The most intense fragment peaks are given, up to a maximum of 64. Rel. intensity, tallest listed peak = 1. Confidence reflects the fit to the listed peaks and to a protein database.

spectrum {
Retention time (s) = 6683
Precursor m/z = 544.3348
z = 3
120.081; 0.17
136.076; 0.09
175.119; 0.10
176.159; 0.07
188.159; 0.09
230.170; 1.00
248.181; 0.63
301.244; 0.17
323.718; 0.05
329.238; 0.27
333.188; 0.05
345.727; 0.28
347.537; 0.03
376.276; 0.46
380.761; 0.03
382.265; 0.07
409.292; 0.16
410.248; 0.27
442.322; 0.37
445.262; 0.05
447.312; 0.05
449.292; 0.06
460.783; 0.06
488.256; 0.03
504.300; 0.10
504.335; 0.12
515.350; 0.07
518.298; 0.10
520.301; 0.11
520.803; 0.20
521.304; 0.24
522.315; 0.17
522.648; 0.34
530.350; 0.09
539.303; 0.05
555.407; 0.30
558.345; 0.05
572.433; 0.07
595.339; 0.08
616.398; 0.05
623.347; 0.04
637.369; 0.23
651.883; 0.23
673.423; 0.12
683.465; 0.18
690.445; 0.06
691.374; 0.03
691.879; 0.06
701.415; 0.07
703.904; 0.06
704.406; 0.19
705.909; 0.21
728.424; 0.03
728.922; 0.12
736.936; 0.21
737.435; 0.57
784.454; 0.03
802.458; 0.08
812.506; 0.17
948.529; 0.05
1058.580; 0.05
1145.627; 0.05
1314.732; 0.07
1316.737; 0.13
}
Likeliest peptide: [+229.1629]-VLLQEEGTRK[+229.1629] (confidence 0.99)
Modifications: a TMT 6/10/11-plex tag on the N-terminus and a TMT 6/10/11-plex tag on K10
Molecular formula: C66[13C]8H129N17[15N]2O21
Monoisotopic mass: 1629.9820 Da
Mass error: +0.4 ppm
Matched intensity: 43%
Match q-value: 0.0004
Source protein: Desmoplakin (DSP, P15924)
Precursor neutral mass: 1629.983 Da
Stretches of unproven order: G7-R9
Assigned peaks: 230.17 [whole tag]; 376.28 [y1+]; 442.32 [b2+]; 555.41 [b3+]; 345.73 [y4++]; 329.24 [b1+]; 410.25 [y5++]; 651.88 [y9++]; 683.47 [b4+]; 301.24 [a1+]; 812.51 [b5+]; 673.42 [y4-NH3+]; 595.34 [y8++]; 802.46 [y5-NH3+]; 515.35 [y2-NH3+]; 690.45 [y4+]; 616.40 [y3-NH3+]; 948.53 [y6+]; 1058.58 [y7-H2O+]

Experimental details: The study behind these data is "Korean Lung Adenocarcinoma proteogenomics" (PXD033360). The biological material was derived from Homo sapiens. Cleaved with trypsin. MS instrument: Q Exactive | fragmentation: HCD.